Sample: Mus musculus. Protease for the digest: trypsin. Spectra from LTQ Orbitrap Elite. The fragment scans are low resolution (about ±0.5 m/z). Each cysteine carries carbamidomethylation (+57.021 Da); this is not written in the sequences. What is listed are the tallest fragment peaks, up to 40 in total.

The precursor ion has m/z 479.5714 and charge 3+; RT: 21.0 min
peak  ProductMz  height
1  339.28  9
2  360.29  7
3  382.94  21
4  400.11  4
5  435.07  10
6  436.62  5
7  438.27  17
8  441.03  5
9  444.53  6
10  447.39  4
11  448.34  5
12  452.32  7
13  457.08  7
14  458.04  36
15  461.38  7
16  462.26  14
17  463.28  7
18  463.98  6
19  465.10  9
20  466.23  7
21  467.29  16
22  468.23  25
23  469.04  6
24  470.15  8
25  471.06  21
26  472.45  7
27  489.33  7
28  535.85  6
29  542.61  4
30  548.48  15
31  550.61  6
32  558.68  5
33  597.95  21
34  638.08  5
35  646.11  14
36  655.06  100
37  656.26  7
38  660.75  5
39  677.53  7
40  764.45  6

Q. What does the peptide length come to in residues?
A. It has 13 residues.

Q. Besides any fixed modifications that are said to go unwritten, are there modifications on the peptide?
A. No, none.

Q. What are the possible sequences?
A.
1) KNVEAMSGMEGRK - 99%

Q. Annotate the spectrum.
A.
y3: 360.29
y4: 489.33
y6: 677.53
y6++: 339.28
y7: 764.45
y7++: 382.94
y8++: 448.34
y10++: 548.48
y11++: 597.95
y12++: 655.06
b12++ or y12-H2O++: 646.11

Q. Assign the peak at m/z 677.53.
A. The peak at m/z 677.53 is the ion y6, which here means the last 6 residues (GMEGRK), charge 1+.

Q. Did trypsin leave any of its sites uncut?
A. Yes; the enzyme missed 2, after K1 and R12.